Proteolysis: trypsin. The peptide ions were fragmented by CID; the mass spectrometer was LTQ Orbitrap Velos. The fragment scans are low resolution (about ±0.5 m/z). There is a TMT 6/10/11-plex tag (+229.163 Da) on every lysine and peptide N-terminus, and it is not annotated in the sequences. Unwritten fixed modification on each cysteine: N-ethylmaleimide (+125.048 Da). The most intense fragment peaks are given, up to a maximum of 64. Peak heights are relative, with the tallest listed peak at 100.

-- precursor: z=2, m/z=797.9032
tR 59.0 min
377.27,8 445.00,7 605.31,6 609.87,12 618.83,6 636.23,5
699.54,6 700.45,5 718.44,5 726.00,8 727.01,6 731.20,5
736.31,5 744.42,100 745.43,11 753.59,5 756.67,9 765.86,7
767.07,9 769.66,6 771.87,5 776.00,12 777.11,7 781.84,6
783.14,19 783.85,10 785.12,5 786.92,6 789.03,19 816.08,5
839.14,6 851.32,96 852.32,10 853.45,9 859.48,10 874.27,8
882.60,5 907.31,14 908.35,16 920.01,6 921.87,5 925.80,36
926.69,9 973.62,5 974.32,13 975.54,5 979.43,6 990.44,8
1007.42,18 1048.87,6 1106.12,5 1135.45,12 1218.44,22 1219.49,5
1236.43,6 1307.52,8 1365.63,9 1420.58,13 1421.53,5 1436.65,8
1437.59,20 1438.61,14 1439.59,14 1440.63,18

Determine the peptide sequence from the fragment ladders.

A neutral mass of 1593.792 Da follows from the precursor at m/z 797.9032 with charge 2+.

y ladder, read from the C-terminal end, beginning with water plus a proton (19.018):
y 744.42: +725.40 = unidentified residues
y 859.48: +115.06 = D
y 990.44: +130.96 = M
y 1218.44: +228.00 = C(+125.05)
Step from the last y ion to MH+: 376.36 = F with the terminal +229.16

b ions read from the N-terminal end; the starting point is a proton (1.007):
b1 377.27: +376.26 = F with the terminal +229.16
b2 605.31: +228.04 = C(+125.05)
b3 736.31: +131.00 = M
b4 851.32: +115.01 = D
b5 908.35: +57.03 = G
b6 1007.42: +99.07 = V
b7 1135.45: +128.03 = Q
b8 1236.43: +100.98 = T
b9 1307.52: +71.09 = A
b10 1420.58: +113.06 = L/I
Subtract the last b ion from the whole peptide (MH+, less water): 156.21 = R

The sequence assigned to this spectrum is FCMDGVQTALR, and its computed mass is 1593.785 Da. The ladders do not distinguish L from I.

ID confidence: confident
Fragment ions: 377.27: b1 | 605.31: b2 | 609.87: y10(2+) | 718.44: b3-H2O | 736.31: b3 | 744.42: y7 | 745.43: y7+i | 789.03: precursor-H2O(2+) | 851.32: b4 | 852.32: b4+i | 859.48: y8 | 908.35: b5 | 979.43: a6 | 990.44: y9 | 1007.42: b6 | 1135.45: b7 | 1218.44: y10 | 1236.43: b8 | 1307.52: b9 | 1420.58: b10 | 1421.53: b10+i